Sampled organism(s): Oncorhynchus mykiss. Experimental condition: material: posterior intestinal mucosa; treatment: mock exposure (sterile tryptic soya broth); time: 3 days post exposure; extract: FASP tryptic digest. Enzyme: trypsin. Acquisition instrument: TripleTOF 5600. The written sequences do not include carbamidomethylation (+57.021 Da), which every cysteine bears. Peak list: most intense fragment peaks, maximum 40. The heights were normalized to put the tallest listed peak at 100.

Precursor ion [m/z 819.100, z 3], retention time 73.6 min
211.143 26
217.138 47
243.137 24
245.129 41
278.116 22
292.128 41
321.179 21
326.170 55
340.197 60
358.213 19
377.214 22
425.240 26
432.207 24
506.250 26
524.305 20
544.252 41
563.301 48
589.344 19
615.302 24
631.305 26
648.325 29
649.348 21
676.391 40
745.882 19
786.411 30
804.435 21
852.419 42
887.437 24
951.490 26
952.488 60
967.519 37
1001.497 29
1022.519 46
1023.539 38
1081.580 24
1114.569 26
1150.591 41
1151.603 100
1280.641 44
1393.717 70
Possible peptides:
- YNEKLPFGNQLALYQILESSK (90%)
Mods: none; Elemental formula: C113H175N27O34; Matched intensity: 19%; Residues the ladder does not order: Y1-N2, E3-L5, P6-L13, L17-E18, S19-K21
Labelled peaks: [(321.179, "y3 +SSK"), (563.301, "y5 +LE"), (676.391, "y6 +I"), (804.435, "y7 +Q"), (967.519, "y8 +Y"), (278.116, "b2 +YN"), (648.325, "b5 +EKL"), (432.207, "y4-H2O"), (631.305, "b5-NH3")]